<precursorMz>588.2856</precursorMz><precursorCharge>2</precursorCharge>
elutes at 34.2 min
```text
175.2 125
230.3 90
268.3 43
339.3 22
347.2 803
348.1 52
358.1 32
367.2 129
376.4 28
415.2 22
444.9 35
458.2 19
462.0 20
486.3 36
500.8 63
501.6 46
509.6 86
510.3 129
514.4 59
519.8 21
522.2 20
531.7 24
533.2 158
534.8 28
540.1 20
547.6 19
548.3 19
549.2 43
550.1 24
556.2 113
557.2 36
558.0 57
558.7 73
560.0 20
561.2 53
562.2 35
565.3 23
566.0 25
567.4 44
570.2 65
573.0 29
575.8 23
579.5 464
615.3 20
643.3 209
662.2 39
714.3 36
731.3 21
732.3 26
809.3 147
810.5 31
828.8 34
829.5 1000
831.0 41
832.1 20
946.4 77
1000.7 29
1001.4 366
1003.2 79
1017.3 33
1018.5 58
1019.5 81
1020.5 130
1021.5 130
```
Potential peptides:
* [+229.1629]-HFEADGDR: firm
Formula: C47[13C]4H75N14[15N]O17; Monoisotopic mass: 1174.5570 Da; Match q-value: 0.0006; Protein: tRNA-splicing endonuclease positive effector (PAPYR_10549, A0ABQ8U5S2); Residues: 2415-2422; Organism: Paratrimastix pyriformis; Precursor neutral mass: 1174.557 Da; Order not fixed by the main ion series: A4-D5, G6-D7
Labelled peaks: y1+ 175.2 | y3+ 347.2 | y5+ 533.2 | y6+ 662.2 | y7+ 809.3 | b1+ 367.2 | b2+ 514.4 | b3+ 643.3 | b5+ 829.5 | b7+ 1001.4 | a1+ 339.3 | a2+ 486.3 | a3+ 615.3 | prec-H2O++ 579.5

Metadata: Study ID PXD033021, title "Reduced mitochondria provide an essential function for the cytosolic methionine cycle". The biological material was derived from Paratrimastix pyriformis. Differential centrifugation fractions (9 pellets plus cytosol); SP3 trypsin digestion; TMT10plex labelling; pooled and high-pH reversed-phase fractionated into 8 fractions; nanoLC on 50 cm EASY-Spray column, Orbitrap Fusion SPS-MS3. Conditions of this sample: material: cells; tmt channels: differential centrifugation subcellular fractions (LOPIT). Cleaved with trypsin. The spectra come from Orbitrap Fusion, and fragmentation was by CID. Fragments were measured at unit resolution, so match them within 0.5 m/z.